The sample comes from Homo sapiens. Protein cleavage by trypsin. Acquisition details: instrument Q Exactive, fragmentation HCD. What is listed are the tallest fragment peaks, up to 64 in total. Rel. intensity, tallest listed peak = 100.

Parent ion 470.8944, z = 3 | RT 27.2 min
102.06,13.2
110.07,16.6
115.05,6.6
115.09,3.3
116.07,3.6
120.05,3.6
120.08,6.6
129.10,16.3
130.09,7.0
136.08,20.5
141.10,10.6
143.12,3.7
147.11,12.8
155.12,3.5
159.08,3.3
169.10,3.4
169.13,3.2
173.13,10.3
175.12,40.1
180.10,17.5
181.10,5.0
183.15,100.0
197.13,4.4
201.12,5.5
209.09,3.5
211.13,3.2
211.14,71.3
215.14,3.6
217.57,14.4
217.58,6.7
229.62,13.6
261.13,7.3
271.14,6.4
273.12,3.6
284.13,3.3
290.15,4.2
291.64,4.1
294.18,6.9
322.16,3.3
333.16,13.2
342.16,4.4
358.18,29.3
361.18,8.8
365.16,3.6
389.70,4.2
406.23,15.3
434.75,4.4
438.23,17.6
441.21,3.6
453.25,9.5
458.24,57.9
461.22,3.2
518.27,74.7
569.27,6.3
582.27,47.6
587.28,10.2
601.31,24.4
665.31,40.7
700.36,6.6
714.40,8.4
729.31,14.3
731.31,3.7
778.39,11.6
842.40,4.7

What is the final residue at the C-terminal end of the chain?
R (arginine).

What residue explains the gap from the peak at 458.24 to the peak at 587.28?
Peak-to-peak difference 129.04; matches glutamate (E), residue mass 129.04.

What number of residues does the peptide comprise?
The peptide is 11 residues long.

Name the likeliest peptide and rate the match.
AK(gg)M(ox)YSIEPADR
Certainty: 99%

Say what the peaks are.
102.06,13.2 immonium E
110.07,16.6 ?
115.05,6.6 ?
115.09,3.3 ?
116.07,3.6 ?
120.05,3.6 ?
120.08,6.6 ?
129.10,16.3 ?
130.09,7.0 ?
136.08,20.5 immonium Y
141.10,10.6 ?
143.12,3.7 ?
147.11,12.8 ?
155.12,3.5 ?
159.08,3.3 ?
169.10,3.4 ?
169.13,3.2 ?
173.13,10.3 ?
175.12,40.1 y1
180.10,17.5 ?
181.10,5.0 y3^2
183.15,100.0 ?
197.13,4.4 ?
201.12,5.5 ?
209.09,3.5 ?
211.13,3.2 ?
211.14,71.3 ?
215.14,3.6 ?
217.57,14.4 ?
217.58,6.7 ?
229.62,13.6 y4^2
261.13,7.3 ?
271.14,6.4 ?
273.12,3.6 y2-NH3
284.13,3.3 internal PAD
290.15,4.2 y2
291.64,4.1 ?
294.18,6.9 ?
322.16,3.3 ?
333.16,13.2 ?
342.16,4.4 ?
358.18,29.3 ?
361.18,8.8 y3
365.16,3.6 ?
389.70,4.2 ?
406.23,15.3 ?
434.75,4.4 ?
438.23,17.6 ?
441.21,3.6 y4-NH3
453.25,9.5 ?
458.24,57.9 y4
461.22,3.2 b3
518.27,74.7 ?
569.27,6.3 y5-H2O
582.27,47.6 ?
587.28,10.2 y5
601.31,24.4 ?
665.31,40.7 ?
700.36,6.6 y6
714.40,8.4 ?
729.31,14.3 ?
731.31,3.7 ?
778.39,11.6 ?
842.40,4.7 ?

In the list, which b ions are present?
b3.

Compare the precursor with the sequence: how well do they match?
Calc. m/z 470.8942, error +0.3 ppm.

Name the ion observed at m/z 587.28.
The peak at m/z 587.28 is assigned to y5, which represents the last 5 residues (EPADR), charge 1+.